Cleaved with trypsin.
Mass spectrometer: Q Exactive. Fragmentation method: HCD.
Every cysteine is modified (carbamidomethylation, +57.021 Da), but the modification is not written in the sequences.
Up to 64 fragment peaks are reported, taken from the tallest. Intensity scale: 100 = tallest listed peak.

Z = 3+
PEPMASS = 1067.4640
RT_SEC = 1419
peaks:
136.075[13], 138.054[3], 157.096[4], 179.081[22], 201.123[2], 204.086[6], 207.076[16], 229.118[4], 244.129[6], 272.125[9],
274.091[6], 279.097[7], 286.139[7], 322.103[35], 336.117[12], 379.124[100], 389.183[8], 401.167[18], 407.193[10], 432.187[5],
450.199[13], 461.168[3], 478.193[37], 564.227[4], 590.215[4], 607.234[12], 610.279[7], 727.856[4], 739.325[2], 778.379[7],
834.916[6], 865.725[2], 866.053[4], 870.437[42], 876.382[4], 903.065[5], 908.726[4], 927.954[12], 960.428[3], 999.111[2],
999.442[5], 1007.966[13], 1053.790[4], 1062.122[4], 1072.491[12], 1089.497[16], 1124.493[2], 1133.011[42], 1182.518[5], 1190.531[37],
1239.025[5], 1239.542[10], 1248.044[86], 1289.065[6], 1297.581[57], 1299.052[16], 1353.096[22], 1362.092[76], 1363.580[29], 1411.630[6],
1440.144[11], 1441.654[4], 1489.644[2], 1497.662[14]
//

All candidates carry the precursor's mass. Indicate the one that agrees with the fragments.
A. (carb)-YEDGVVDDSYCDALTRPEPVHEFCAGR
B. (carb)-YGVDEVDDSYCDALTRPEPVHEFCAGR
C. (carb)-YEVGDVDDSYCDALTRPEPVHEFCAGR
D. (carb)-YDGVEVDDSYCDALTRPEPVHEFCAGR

(carb)-YDGVEVDDSYCDALTRPEPVHEFCAGR, listed as D.

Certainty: highly likely, 85%
Annotated peaks: 136.08 [imm. Y], 157.10 [internal GV], 179.08 [a1+], 201.12 [internal VE-CO], 207.08 [b1+], 229.12 [internal VE], 272.13 [internal DGV], 286.14 [internal GVE], 322.10 [b2+], 379.12 [b3+], 401.17 [internal DGVE], 450.20 [a4+], 478.19 [b4+], 607.23 [b5+], 610.28 [y5+], 727.86 [y12++], 739.33 [y6+], 778.38 [y13++], 834.92 [y14++], 870.44 [y15++], 876.38 [y7+], 927.95 [y16++], 960.43 [y25+++], 999.44 [y17-NH3++], 1007.97 [y17++], 1072.49 [y9+], 1089.50 [y18++], 1124.49 [y19-NH3++], 1133.01 [y19++], 1190.53 [y20++], 1239.03 [y21-H2O++], 1239.54 [y21-NH3++], 1248.04 [y21++], 1289.07 [y22-NH3++], 1297.58 [y22++], 1353.10 [y23-H2O++], 1362.09 [y23++], 1411.63 [y24++], 1440.14 [y25++], 1497.66 [y26++]